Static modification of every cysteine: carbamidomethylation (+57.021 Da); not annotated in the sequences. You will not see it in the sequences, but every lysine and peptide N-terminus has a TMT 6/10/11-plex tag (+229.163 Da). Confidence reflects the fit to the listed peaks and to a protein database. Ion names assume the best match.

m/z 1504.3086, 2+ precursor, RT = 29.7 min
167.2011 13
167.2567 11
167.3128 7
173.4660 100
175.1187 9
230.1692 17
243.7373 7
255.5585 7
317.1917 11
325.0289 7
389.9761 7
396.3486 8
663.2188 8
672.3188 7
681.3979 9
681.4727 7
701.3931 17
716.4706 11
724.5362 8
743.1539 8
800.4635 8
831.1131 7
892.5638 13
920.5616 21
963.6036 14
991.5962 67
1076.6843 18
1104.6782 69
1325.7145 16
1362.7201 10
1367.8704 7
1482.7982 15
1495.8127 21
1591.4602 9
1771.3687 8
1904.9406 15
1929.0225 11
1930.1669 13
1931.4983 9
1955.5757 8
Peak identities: {"175.1187": "y1 +R", "317.1917": "y3 +AA", "701.3931": "y7", "800.4635": "y8 +V", "1362.7201": "y14", "716.4706": "b2 +EK", "920.5616": "b4 +GF", "991.5962": "b5 +A", "1104.6782": "b6 +I", "892.5638": "a4", "963.6036": "a5", "1076.6843": "a6", "1495.8127": "prec-NH3^2", "230.1692": "intact tag"}
Top candidate: EKGFAIPACNVTSSSTVVAALEAAR
Conf.: probable, 90%
Modifications: only the fixed ones
Formula: C125[13C]8H221N33[15N]2O41S
Precursor error: -6.2 ppm
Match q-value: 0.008
Organism: Chaetomium thermophilum
Precursor neutral mass: 3006.603 Da
Order not fixed by the main ion series: E1-K2, G3-F4, P7-V11, T12-V17, A19-E22

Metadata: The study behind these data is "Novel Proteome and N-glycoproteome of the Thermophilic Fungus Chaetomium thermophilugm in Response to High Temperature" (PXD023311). The sample originates from Thermochaetoides thermophila. Conditions of this sample: strain: CGMCC 3.17990; material: mycelium; medium: CCM medium; time: 3 days growth; temperature: 30, 50 and 55 °C mixed in one TMT set; fraction: 15. Digest: trypsin. The peptide ions were fragmented by HCD; the mass spectrometer was Q Exactive Plus.